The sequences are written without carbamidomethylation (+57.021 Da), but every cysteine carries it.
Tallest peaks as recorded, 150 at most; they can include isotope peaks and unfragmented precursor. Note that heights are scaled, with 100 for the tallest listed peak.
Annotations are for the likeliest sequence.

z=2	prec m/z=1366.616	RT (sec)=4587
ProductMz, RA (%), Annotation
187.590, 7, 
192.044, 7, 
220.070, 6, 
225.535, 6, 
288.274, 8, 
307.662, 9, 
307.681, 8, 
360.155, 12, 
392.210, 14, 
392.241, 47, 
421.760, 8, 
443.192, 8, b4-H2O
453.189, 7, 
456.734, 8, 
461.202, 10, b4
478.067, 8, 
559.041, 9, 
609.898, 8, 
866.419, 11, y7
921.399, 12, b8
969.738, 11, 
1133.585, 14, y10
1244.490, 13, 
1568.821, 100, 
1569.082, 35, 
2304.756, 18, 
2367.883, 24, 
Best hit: TPFDTPFDVDM[+15.9949]TESPAVFETDINK, uncertain, 60%; another sequence or form, uncertain, 40%
Precursor neutral mass: 2731.217 Da

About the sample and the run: Sample: Schistosoma mansoni. Conditions of this sample: material: esophageal fragment of adult worm; time: adult, 45 days after mouse infection. Proteins were cut into peptides with trypsin. Tandem mass spectra were obtained on Q Exactive HF.